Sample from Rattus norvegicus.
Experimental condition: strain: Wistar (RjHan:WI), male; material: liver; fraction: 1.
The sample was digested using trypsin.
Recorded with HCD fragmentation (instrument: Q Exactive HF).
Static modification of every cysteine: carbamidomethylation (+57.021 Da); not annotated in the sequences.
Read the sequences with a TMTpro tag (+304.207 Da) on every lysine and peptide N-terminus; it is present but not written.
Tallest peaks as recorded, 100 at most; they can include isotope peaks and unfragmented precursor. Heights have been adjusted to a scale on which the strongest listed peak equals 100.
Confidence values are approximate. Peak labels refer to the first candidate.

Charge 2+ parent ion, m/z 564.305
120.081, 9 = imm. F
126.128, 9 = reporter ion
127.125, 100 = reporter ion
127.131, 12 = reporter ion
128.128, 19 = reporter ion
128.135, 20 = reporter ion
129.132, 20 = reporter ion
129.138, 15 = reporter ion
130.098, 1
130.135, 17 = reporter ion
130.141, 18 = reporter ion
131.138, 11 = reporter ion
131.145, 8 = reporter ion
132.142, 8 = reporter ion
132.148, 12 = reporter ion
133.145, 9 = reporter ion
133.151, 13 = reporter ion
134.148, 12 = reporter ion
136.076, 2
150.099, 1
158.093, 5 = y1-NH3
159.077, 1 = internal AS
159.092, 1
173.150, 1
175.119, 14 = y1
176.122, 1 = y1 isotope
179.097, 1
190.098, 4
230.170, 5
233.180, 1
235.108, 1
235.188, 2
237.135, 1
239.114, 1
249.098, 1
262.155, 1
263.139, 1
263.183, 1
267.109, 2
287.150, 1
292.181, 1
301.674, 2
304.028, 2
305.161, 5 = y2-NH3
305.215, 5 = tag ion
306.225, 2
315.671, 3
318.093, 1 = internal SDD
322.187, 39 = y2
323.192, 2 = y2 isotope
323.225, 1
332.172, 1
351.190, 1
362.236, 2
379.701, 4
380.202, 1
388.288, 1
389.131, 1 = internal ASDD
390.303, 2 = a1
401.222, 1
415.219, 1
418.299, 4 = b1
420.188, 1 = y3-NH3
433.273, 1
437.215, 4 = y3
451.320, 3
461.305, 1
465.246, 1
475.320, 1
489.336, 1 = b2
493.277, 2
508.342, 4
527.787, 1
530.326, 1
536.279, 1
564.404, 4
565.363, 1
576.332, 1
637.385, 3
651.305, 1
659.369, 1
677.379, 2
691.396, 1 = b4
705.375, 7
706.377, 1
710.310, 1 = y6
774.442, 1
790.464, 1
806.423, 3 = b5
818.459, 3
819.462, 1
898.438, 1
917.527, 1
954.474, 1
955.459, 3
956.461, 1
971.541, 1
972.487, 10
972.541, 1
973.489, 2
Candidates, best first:
  LASDDFR, 98%
PTMs: only the fixed ones; Bond coverage: 5 of 6; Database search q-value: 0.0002; Measured neutral mass: 1126.595 Da